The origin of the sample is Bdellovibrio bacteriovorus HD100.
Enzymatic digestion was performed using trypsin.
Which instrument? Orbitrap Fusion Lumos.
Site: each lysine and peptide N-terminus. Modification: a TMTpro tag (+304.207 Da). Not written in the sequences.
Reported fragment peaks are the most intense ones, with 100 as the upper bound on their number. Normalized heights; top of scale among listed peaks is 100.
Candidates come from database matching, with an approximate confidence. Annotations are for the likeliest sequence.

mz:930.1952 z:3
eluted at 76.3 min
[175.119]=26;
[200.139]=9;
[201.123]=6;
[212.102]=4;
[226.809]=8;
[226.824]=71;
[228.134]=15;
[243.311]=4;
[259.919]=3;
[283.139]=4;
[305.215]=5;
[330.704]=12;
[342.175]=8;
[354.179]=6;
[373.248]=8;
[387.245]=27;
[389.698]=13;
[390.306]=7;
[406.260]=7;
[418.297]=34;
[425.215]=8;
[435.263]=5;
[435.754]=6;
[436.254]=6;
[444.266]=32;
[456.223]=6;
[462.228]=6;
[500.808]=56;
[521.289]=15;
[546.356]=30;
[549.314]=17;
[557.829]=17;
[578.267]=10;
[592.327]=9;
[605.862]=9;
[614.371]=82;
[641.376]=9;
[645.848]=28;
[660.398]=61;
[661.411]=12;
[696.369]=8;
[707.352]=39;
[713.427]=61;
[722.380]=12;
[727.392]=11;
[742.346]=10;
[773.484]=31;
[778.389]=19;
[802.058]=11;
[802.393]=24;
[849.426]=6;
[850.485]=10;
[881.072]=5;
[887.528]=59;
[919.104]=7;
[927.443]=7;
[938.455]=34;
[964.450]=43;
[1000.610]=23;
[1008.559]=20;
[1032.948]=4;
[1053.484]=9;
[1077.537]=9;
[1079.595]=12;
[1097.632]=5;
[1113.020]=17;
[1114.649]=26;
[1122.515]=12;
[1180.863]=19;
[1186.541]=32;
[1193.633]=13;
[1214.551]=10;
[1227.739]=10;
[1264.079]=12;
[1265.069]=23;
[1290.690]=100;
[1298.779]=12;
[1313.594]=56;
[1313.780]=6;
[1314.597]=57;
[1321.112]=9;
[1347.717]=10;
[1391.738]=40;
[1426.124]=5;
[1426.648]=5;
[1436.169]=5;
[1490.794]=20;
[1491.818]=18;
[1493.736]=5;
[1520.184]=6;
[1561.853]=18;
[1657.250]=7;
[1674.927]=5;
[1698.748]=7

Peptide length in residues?
Residues: 23.

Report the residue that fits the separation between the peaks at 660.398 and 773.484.
Here the gap is 113.086, a match for leucine or isoleucine (L/I) with its residue mass of 113.084.

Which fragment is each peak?
175.119 y1 | 713.427 y6 | 850.485 y7 | 1008.559 y9 | 1079.595 y10 | 1193.633 y11 | 1290.690 y12 | 645.848 y12^2 | 1391.738 y13 | 696.369 y13^2 | 1490.794 y14 | 1561.853 y15 | 1674.927 y16 | 418.297 b1 | 546.356 b2 | 660.398 b3 | 773.484 b4 | 887.528 b5 | 1000.610 b6 | 1114.649 b7 | 1227.739 b8 | 1298.779 b9 | 1097.632 b7-17 | 390.306 a1 | 283.139 int PNA | 342.175 int NLN | 578.267 int PNAGTH | 305.215 tag ion

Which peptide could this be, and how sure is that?
IQNLNLNLAVTPNAGTHPVQTLR
Match probability: 99%